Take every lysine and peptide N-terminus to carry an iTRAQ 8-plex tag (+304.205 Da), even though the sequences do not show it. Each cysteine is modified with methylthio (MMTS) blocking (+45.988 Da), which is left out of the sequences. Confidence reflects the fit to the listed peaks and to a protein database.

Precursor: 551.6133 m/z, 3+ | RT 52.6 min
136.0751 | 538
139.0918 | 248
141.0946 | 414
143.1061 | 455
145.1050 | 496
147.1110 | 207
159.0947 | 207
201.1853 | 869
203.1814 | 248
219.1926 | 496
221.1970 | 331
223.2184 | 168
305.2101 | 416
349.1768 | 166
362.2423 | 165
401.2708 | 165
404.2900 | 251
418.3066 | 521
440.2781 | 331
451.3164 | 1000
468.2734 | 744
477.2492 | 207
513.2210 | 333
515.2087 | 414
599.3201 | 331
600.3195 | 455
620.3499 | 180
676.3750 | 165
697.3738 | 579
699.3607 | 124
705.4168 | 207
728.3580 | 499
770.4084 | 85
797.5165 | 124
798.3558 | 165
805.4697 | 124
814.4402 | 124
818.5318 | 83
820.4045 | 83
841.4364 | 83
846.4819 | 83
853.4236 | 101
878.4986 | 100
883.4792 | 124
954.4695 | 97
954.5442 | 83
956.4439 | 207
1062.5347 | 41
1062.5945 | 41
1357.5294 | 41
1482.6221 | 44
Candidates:
1. YMELDPCK (99%)
Modified residues: only the fixed ones; Theoretical neutral mass: 1651.8233 Da; Mass error: -3.2 ppm; Matched intensity: 36%; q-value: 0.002; Protein match: RasGAP-activating-like protein 1 (RASAL1, O95294); Species: Homo sapiens; Neutral mass: 1651.818 Da; Residues whose order the peaks leave open: none
Ion assignments:
- y1, 451.3164
- y2, 600.3195
- y3, 697.3738
- b1, 468.2734
- b2, 599.3201
- b3, 728.3580
- b4, 841.4364
- a1, 440.2781
- Imm-Y, 136.0751
- whole tag, 305.2101

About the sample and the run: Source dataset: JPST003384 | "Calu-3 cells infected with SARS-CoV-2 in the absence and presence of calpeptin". The origin of the sample is Homo sapiens. Sample conditions: strain: Calu-3; material: cells. Enzymatic digestion was performed using trypsin. Acquisition was done on TripleTOF 5600.